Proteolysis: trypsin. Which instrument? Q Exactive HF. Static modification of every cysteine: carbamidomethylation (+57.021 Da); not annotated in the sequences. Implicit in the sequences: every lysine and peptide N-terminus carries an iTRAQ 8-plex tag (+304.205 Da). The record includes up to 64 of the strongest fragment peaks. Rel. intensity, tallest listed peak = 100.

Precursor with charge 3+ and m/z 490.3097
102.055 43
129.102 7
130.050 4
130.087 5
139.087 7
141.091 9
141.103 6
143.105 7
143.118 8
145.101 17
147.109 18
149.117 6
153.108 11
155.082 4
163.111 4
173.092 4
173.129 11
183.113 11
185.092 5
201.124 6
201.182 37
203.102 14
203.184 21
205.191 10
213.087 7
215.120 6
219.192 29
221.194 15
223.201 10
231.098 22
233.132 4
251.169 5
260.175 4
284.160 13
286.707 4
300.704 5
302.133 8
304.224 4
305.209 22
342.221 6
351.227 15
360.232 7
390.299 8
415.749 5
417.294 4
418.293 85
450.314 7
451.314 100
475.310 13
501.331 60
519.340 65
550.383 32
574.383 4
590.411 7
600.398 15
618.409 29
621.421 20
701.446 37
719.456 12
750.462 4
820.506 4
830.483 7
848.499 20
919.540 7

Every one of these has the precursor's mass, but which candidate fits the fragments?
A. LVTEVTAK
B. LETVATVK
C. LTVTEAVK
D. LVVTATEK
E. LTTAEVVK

The peptide is LTVTEAVK (C). Number of matched b and y ions: 3 for A, 4 for B, 10 for C, 2 for D and 5 for E.

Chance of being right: 0.99
Matched peaks:
y1: 451.314
y2: 550.383
y3: 621.421
y4: 750.462
b1: 418.293
b2: 519.340
b3: 618.409
b4: 719.456
b5: 848.499
b6: 919.540
b2-H2O: 501.331
b3-H2O: 600.398
b4-H2O: 701.446
b5-H2O: 830.483
a1: 390.299
a3: 590.411
a5: 820.506
TV-CO internal: 173.129
TV-H2O internal: 183.113
TV internal: 201.124
TE-CO internal: 203.102
TE-H2O internal: 213.087
TE internal: 231.098
TEA internal: 302.133
Imm-E: 102.055
tag ion: 305.209